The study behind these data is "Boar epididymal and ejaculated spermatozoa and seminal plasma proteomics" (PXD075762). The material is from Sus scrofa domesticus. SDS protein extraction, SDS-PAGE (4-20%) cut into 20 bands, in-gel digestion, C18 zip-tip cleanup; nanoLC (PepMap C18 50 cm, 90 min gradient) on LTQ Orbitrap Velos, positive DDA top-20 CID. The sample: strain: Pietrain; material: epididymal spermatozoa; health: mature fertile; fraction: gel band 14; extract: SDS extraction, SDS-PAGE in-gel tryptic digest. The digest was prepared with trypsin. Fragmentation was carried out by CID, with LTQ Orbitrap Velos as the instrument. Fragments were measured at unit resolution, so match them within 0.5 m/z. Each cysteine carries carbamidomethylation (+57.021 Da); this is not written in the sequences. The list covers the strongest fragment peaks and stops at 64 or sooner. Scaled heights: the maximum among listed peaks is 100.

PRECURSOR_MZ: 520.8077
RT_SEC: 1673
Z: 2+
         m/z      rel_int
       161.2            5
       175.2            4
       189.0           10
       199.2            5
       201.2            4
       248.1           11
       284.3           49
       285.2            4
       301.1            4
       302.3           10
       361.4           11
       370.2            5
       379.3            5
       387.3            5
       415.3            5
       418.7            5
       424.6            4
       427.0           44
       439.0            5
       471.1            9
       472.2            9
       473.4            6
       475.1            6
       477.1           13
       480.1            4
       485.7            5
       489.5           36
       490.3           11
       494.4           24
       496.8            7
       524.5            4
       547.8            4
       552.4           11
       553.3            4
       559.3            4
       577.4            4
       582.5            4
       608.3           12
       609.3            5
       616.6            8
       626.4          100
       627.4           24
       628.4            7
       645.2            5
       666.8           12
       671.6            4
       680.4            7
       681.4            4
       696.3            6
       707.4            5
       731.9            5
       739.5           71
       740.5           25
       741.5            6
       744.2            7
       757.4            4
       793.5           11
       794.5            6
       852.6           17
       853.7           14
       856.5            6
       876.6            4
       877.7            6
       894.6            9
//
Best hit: STILHQLTK
Conf.: confident
Other candidates: -
Modified residues: none
Chemical formula: C46H81N13O14
Precursor error: -1.7 ppm
Intensity explained: 63%
Bonds covered: 7 of 8
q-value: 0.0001
Precursor neutral mass: 1039.601 Da
Peak identities: 248.1 [y(2) +TK]; 361.4 [y(3) +L]; 489.5 [y(4) +Q]; 626.4 [y(5) +H]; 739.5 [y(6) +L]; 370.2 [y(6)^2+]; 852.6 [y(7) +I]; 427.0 [y(7)^2+]; 302.3 [b(3) +STI]; 415.3 [b(4) +L]; 552.4 [b(5) +H]; 680.4 [b(6) +Q]; 793.5 [b(7) +L]; 894.6 [b(8) +T]; 284.3 [b(3)-H2O]; 876.6 [b(8)-H2O]; 161.2 [a(2)]; 490.3 [y(4) M+1]; 553.3 [b(5) M+1]; 627.4 [y(5) M+1]; 740.5 [y(6) M+1]; 794.5 [b(7) M+1]